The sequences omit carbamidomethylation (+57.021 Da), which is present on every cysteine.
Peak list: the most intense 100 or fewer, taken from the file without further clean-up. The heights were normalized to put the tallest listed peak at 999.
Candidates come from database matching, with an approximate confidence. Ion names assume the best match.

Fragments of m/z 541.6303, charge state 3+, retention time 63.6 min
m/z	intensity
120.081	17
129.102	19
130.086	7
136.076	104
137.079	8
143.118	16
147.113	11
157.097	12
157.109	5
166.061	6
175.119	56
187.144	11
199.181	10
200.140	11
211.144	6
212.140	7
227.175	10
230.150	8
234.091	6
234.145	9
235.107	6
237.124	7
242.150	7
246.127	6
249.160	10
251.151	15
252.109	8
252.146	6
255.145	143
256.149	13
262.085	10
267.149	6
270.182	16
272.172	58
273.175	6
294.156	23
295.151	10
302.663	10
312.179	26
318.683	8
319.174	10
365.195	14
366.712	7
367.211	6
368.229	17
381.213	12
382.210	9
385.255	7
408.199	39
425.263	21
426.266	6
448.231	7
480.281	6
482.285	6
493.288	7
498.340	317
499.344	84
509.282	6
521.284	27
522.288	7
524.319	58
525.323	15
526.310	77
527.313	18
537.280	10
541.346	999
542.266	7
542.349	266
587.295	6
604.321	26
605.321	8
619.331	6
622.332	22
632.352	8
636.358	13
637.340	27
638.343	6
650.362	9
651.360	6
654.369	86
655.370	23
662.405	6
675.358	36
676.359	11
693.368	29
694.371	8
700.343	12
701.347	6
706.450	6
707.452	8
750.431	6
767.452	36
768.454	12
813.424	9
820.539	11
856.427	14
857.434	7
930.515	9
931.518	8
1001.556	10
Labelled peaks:
175.119,y1 +R
312.179,y2 +H
425.263,y3 +L
526.310,y4 +T
654.369,y5 +Q
767.452,y6 +L
930.515,y7 +Y
1001.556,y8 +A
157.097,b1 +(+43.01)-I
294.156,b2 +H
408.199,b3 +N
521.284,b4 +L
622.332,b5 +T
693.368,b6 +A
856.427,b7 +Y
157.109,y1-H2O
295.151,y2-NH3
509.282,y4-NH3
255.145,y4-NH3^2+
636.358,y5-H2O
637.340,y5-NH3
318.683,y5-H2O^2+
319.174,y5-NH3^2+
750.431,y6-NH3
604.321,b5-H2O
302.663,b5-H2O^2+
675.358,b6-H2O
129.102,a1
493.288,a4
235.107,internal AY
242.150,internal LQ
251.151,internal LH
252.109,internal HN
365.195,internal HNL
136.076,imm(Y)
137.079,imm(Y) isotope
426.266,y3 isotope
522.288,b4 isotope
527.313,y4 isotope
605.321,b5-H2O isotope
638.343,y5-NH3 isotope
655.370,y5 isotope
676.359,b6-H2O isotope
694.371,b6 isotope
768.454,y6 isotope
857.434,b7 isotope
931.518,y7 isotope
Call: (+43.01)-IHNLTAYLQTLHR
Est. probability: 99%
Could also be: none close
Mods: carbamylation on the N-terminus; Formula: C72H115N23O20; Error: +0.1 ppm; Protein match: Vacuolar protein sorting-associated protein 11 homolog (VPS11, Q9H270); Species: Homo sapiens; Measured neutral mass: 1621.869 Da

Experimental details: Species sampled: Homo sapiens. Experimental condition: clinical group: histologically normal; time: adult; material: CD4+ T cells; extract: basic reversed-phase peptide fractionation; method: basic reversed-phase fractionation, LTQ Orbitrap Elite; fraction: 03. Protein cleavage by trypsin. The technique used to fragment the peptides was HCD.